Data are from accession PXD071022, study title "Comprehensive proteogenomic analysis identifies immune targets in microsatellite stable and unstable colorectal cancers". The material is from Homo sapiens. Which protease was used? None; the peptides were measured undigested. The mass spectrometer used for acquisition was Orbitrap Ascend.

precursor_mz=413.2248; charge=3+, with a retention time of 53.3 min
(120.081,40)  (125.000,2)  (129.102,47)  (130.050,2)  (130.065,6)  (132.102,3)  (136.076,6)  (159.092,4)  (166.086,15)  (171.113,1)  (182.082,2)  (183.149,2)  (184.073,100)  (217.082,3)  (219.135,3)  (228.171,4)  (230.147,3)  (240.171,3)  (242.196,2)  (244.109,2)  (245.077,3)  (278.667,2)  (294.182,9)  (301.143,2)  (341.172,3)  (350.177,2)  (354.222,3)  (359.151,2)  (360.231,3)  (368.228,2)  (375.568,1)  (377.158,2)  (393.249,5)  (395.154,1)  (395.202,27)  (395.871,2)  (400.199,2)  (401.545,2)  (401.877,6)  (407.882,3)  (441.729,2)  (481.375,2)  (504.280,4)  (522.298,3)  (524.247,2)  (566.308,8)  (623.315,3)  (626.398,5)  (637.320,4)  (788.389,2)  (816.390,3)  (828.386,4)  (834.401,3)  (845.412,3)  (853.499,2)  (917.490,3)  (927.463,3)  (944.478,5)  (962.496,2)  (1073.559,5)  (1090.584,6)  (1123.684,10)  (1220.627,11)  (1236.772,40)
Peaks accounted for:
| m/z | ion |
|---|---|
| 166.086 | y1 +F |
| 294.182 | y2 +K |
| 393.249 | y3 +V |
| 522.298 | y4 +E |
| 637.320 | y5 +D |
| 129.102 | b2++ +KK |
| 845.412 | b7 |
| 944.478 | b8 +V |
| 504.280 | y4-H2O |
| 240.171 | b2-NH3 |
| 350.177 | b6-NH3++ |
| 828.386 | b7-NH3 |
| 927.463 | b8-NH3 |
| 120.081 | immonium F |
| 159.092 | immonium W |
Peptide: KKWGTDEVKF (confident)
Theoretical neutral mass: 1236.6503 Da; Matched intensity: 32%; Bond coverage: 6 of 9; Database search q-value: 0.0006; Protein's organism: Homo sapiens; Observed mass: 1236.653 Da